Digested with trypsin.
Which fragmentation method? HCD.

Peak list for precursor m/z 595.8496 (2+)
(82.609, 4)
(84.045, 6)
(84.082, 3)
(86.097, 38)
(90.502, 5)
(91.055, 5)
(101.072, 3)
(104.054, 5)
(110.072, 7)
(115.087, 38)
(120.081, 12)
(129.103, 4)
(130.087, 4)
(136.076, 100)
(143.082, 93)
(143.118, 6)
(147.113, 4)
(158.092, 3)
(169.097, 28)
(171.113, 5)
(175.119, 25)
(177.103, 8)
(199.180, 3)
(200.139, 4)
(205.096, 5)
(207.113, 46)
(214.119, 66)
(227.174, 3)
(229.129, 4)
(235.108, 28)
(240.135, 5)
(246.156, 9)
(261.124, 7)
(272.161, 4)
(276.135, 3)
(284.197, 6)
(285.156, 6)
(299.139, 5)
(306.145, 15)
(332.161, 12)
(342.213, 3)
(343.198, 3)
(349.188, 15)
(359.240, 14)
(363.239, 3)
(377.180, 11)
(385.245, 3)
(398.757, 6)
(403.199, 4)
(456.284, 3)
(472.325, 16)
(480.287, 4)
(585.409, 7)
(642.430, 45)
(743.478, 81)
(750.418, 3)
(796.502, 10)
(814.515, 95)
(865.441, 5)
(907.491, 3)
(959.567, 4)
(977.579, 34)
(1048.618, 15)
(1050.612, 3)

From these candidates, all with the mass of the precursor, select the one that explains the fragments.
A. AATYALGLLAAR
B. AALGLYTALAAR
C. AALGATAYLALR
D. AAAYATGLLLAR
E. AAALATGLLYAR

The answer is D, AAAYATGLLLAR. The number of matched b and y ions is 4 for A, 4 for B, 5 for C, 13 for D and 6 for E.

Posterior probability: 99%
Labelled peaks:
86.097: immonium L/I
115.087: a2
136.076: immonium Y
143.082: b2
143.118: internal GL-CO
158.092: y1-NH3
171.113: internal GL
175.119: y1
199.180: internal LL-CO
207.113: internal AY-CO
214.119: b3
227.174: internal LL
229.129: y2-NH3
235.108: internal AY
246.156: y2
272.161: internal TGL
284.197: internal GLL
306.145: internal AAY
342.213: y3-NH3
343.198: internal ATGL
349.188: a4
359.240: y3
363.239: y7-H2O 2+
377.180: b4
385.245: internal TGLL
398.757: y8-H2O 2+
472.325: y4
480.287: y9-H2O 2+
585.409: y5
642.430: y6
743.478: y7
796.502: y8-H2O
814.515: y8
959.567: y9-H2O
977.579: y9
1048.618: y10